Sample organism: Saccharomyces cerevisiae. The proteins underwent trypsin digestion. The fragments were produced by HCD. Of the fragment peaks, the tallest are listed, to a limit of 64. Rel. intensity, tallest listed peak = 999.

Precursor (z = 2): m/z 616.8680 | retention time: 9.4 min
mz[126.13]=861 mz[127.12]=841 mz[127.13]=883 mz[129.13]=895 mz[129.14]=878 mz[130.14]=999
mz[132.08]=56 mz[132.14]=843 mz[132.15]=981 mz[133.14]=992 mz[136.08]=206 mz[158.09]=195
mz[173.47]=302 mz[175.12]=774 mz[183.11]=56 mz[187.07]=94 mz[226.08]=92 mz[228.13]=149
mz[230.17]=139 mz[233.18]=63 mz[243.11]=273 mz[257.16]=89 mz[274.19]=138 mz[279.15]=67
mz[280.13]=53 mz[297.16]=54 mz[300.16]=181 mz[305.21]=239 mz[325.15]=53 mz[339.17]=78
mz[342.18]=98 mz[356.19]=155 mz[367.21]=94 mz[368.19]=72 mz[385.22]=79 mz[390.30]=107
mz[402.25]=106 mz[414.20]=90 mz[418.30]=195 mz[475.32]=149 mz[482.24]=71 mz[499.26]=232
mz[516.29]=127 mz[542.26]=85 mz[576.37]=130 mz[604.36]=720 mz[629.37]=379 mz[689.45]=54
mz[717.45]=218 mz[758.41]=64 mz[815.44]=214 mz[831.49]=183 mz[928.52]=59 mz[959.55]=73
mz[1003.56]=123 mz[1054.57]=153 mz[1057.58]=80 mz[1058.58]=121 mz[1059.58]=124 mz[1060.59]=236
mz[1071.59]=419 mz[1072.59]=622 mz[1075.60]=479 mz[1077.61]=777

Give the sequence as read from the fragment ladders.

The precursor, m/z 616.8680 with charge state 2+, has neutral mass 1231.721 Da.

y ions read from the C-terminal end; the starting point is water plus a proton (19.018):
y1 175.12: +156.10 = R
y2 274.19: +99.07 = V
y3 402.25: +128.06 = Q
y4 516.29: +114.04 = N
y5 629.37: +113.08 = L/I
y6 758.41: +129.04 = E
y7 815.44: +57.03 = G
Gap from the last y ion to MH+: 417.29 = L/I with the terminal +304.21

The b-ion series, read from the N-terminus, with a start of 1.007 (one proton):
b1 418.30: +417.29 = L/I with the terminal +304.21
b2 475.32: +57.02 = G
b3 604.36: +129.04 = E
b4 717.45: +113.09 = L/I
b5 831.49: +114.04 = N
b6 959.55: +128.06 = Q
Difference between MH+ less water and the last b ion: 255.17 = perhaps R + V (order unknown)

So the match is [+304.2054]-LGEINQVR, and its mass works out to 1231.719 Da. Caveat: nothing in these steps tells L from I.

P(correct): 99%
Ion assignments: 158.09 y1-NH3; 175.12 y1; 257.16 y2-NH3; 274.19 y2; 300.16 GEI internal; 305.21 whole tag; 342.18 NQV internal; 356.19 INQ internal; 385.22 y3-NH3; 390.30 a1; 402.25 y3; 414.20 GEIN internal; 418.30 b1; 475.32 b2; 499.26 y4-NH3; 516.29 y4; 576.37 a3; 604.36 b3; 629.37 y5; 689.45 a4; 717.45 b4; 758.41 y6; 815.44 y7; 831.49 b5; 959.55 b6